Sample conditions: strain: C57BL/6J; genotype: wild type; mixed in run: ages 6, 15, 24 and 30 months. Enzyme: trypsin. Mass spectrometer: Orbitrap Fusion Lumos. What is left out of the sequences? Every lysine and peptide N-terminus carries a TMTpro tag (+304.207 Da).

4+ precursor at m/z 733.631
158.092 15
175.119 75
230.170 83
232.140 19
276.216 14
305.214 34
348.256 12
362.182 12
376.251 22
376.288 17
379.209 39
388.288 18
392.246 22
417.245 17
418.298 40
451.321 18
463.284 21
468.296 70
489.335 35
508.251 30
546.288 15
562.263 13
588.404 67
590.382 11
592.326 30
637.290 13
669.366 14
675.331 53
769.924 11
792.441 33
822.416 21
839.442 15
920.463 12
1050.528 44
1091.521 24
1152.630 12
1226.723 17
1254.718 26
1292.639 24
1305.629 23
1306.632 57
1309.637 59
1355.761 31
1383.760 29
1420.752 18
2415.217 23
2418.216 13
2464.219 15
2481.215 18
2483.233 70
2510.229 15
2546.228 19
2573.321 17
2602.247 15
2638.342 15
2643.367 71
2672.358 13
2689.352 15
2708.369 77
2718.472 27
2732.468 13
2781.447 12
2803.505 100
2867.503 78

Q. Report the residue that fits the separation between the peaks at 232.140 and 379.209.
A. With a residue mass of 147.068, phenylalanine (F) matches the gap of 147.069.

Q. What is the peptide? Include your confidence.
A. {"SAETEKEM(+15.99)ANM(+15.99)KEEFGR": 0.99}

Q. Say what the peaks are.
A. [(158.09, "y1-NH3"), (175.12, "y1"), (232.14, "y2"), (305.21, "intact tag"), (362.18, "y3-NH3"), (379.21, "y3"), (392.25, "b1"), (463.28, "b2"), (508.25, "y4"), (592.33, "b3"), (637.29, "y5"), (822.42, "b5"), (1152.63, "y7-CH4SO"), (1226.72, "a6"), (1254.72, "b6"), (1355.76, "a7"), (1383.76, "b7")]